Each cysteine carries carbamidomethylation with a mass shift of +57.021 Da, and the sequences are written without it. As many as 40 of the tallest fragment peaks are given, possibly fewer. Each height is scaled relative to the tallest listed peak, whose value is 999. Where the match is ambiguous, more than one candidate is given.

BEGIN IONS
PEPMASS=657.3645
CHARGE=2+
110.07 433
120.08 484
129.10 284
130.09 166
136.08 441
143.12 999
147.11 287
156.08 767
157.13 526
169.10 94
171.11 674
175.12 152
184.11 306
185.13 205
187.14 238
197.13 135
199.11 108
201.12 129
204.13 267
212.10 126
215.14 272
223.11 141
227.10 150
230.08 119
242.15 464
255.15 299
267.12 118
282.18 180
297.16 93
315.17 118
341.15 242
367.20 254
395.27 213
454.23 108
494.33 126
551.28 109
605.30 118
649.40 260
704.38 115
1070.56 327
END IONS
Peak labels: 110.07 immonium H; 156.08 y1+; 184.11 a2+; 212.10 b2+; 255.15 y2+; 282.18 IPA internal; 341.15 PEN internal; 395.27 IPAL internal; 454.23 PENI internal; 494.33 PALIV internal; 551.28 PPENI internal; 649.40 y6+
Hits:
- NPPENIPALIVH | 60%
- PNELRRIQCK | 20%
- another sequence or form | 20%
More than one peptide fits the precursor and some of the fragments.

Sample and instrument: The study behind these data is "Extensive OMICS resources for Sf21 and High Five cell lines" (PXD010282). The study's record names Spodoptera frugiperda and Trichoplusia ni. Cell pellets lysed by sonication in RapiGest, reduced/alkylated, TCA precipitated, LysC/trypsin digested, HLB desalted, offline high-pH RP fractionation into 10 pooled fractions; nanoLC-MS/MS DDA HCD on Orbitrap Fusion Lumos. Experimental condition: strain: Sf21; material: cells; extract: tryptic peptides, high pH reversed-phase prefractionated; method: MaxQuant Andromeda peak list, HCD FTMS. Cleavage enzyme: trypsin. Fragment peaks have been charge-reduced to 1+ wherever their charge could be determined.